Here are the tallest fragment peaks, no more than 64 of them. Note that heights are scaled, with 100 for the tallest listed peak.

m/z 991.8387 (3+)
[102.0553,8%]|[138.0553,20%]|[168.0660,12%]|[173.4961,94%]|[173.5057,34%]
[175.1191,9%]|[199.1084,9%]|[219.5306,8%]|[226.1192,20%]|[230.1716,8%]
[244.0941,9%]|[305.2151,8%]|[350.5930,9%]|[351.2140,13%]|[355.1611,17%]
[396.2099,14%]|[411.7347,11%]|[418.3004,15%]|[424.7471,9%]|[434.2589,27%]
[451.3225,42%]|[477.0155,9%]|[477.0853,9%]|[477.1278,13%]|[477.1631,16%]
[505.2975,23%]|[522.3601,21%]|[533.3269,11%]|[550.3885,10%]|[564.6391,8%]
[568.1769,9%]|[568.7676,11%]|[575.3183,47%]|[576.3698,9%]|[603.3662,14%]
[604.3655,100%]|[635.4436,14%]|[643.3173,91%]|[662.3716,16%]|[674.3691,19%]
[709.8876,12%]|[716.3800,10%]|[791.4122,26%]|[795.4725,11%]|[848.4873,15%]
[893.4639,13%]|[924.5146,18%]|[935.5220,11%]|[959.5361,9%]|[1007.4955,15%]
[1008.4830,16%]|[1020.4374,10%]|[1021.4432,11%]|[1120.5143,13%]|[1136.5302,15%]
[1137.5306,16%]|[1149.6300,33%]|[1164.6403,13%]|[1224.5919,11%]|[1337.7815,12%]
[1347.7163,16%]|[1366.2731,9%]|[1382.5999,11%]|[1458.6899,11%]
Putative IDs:
- (+304.21)-EAVPFSC(+57.02)EFSPAPTPQEC(+57.02)LAK(+304.21) (99%)
Mass error: +1.1 ppm; Share of listed intensity explained: 39%; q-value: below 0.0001; From protein: Tetratricopeptide repeat protein 27 (Ttc27, Q8CD92); Protein's organism: Mus musculus
Fragment annotation: 102.0553: imm(E), 305.2151: intact tag, 355.1611: internal PQE, 434.2589: b1, 451.3225: y1, 505.2975: b2, 522.3601: y2, 575.3183: y7(2+), 576.3698: a3, 604.3655: b3, 635.4436: y3, 674.3691: y9(2+), 709.8876: y10(2+), 795.4725: y4, 848.4873: b5, 924.5146: y5, 935.5220: b6, 1149.6300: y7, 1224.5919: b8, 1458.6899: b10
Probably co-isolated: (+304.21)-EVEETDEMDQVELVDFDPNQER [z=3] - 175.1191: y1, 533.3269: b2, 643.3173: y5, 662.3716: b3, 791.4122: b4, 1007.4955: b6, 1020.4374: y8, 1136.5302: b7, 1382.5999: b9

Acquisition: Material from Mus musculus was analysed. Cleavage enzyme: trypsin. The fragmentation method was HCD, and the measurements were made on Orbitrap Fusion.